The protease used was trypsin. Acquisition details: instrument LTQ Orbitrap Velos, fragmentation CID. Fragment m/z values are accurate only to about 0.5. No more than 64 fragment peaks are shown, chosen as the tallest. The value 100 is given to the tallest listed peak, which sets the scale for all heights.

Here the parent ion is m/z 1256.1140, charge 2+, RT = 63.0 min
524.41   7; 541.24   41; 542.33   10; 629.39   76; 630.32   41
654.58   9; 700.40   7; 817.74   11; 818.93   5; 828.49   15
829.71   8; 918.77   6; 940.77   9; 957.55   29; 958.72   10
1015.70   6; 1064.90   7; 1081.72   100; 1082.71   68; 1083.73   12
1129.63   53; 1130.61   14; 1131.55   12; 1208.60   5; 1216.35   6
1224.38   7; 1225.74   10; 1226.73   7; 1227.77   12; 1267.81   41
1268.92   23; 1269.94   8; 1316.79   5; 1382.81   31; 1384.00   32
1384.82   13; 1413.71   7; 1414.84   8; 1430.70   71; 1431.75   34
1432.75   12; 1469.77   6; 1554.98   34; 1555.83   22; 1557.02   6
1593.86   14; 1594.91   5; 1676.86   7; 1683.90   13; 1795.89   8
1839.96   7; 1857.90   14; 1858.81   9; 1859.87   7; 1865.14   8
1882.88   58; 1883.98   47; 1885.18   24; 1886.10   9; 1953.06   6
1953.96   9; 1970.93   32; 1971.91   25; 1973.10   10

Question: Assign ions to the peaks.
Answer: 654.58 (y6); 817.74 (y7 +Y); 918.77 (y8 +T); 1081.72 (y9 +Y); 1267.81 (y11 +AD); 1382.81 (y12 +D); 1554.98 (y14 +GD); 1683.90 (y15 +E); 1882.88 (y17 +AQ); 629.39 (b4); 700.40 (b5 +A); 828.49 (b6 +Q); 957.55 (b7 +E); 1129.63 (b9 +GD); 1430.70 (b12 +DAD); 1593.86 (b13 +Y); 1857.90 (b15 +TY); 1970.93 (b16 +I); 524.41 (y5-17); 1413.71 (b12-17); 1676.86 (b14-18); 1839.96 (b15-18); 1953.06 (b16-18); 1953.96 (b16-17); 630.32 (b4+i); 818.93 (y7+i); 958.72 (b7+i); 1082.71 (y9+i); 1130.61 (b9+i); 1268.92 (y11+i); 1384.00 (y12+i); 1431.75 (b12+i); 1555.83 (y14+i); 1594.91 (b13+i); 1858.81 (b15+i); 1883.98 (y17+i); 1971.91 (b16+i)

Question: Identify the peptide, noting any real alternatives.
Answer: [+229.1629]-NLGDAQEGDDADYTYIPLVGR - high

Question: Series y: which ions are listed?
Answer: y6, y7, y8, y9, y11, y12, y14, y15 and y17.

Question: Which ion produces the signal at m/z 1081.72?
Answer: Peak at m/z 1081.72, assigned y9: the last 9 residues (YTYIPLVGR), charge 1+.

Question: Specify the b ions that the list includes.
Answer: b4, b5, b6, b7, b9, b12, b13, b15 and b16.

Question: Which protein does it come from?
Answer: Tetrahydrofolate dehydrogenase/cyclohydrolase NAD(P)-binding domain-containing protein (PECAL_4P19280, A0A8J2SQ14), residues 279 to 299.